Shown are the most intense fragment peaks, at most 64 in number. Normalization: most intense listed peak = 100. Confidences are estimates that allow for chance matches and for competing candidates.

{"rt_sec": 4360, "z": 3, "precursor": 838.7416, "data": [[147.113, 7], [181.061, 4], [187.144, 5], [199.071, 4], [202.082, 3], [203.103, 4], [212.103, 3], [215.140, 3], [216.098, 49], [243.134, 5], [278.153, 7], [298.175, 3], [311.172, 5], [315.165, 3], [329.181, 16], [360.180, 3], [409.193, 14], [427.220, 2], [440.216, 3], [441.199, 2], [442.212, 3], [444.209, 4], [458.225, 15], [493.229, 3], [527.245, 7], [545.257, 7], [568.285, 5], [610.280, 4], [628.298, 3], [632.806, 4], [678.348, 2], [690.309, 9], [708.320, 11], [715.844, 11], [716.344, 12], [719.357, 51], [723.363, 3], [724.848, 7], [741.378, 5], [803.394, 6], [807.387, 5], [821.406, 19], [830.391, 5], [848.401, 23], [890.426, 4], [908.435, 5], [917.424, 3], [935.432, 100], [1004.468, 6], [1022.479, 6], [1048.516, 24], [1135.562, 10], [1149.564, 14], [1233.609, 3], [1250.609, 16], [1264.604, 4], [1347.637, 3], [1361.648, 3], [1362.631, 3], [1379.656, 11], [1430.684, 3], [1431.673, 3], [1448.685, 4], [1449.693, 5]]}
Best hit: SQLESYISNIETTISEPNVMMK
Match probability: 0.99
Lower-ranked matches: n/a
Mods: none | Monoisotopic mass: 2513.2029 Da | Cleavages seen: 18 of 21 | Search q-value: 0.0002 | Protein: Ribosome-associated molecular chaperone sks2 (sks2, Q10284) | Location: 543-564 | Taxon: Schizosaccharomyces pombe | Measured neutral mass: 2513.203 Da
Fragment ions: 935.432 y8, 719.357 y6, 216.098 b2, 1048.516 y9, 848.401 y7, 821.406 b7, 329.181 b3, 1250.609 y11, 458.225 b4, 409.193 y3, 1149.564 y10, 708.320 b6, 1379.656 y12, 1135.562 b10, 690.309 b6-H2O, 527.245 b5-H2O, 545.257 b5, 278.153 y2, 147.113 y1, 1004.468 b9-H2O, 1022.479 b9, 803.394 b7-H2O, 1449.693 b13-H2O isotope, 311.172 b3-H2O, 908.435 b8, 830.391 y7-H2O, 187.144 int(TI-CO), 243.134 int(LE), 890.426 b8-H2O, 1264.604 b11, 1448.685 b13-H2O, 444.209 int(SNIE), 203.103 int(TT), 199.071 b2-NH3, 202.082 int(SN), 315.165 int(ISN), 215.140 int(TI), 212.103 int(PN), 1361.648 y12-H2O, 442.212 int(PNVM), 360.180 y6++, 1362.631 y12-NH3, 1347.637 b12-H2O, 440.216 b4-H2O, 917.424 y8-H2O, 493.229 int(LESY), 427.220 int(ISEP), 441.199 b4-NH3

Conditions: Organism(s): Schizosaccharomyces pombe. Experimental condition: strain: h- cwf28-TAP::KanMX4; genotype: Cwf28 C-terminally TAP-tagged; material: tandem affinity purification eluate from cells; treatment: bait: Cwf28-TAP; medium: YE + 5S, 32 °C; extract: tandem affinity purification, tryptic digest. Proteins were digested with trypsin. Acquisition: HCD on LTQ Orbitrap Elite.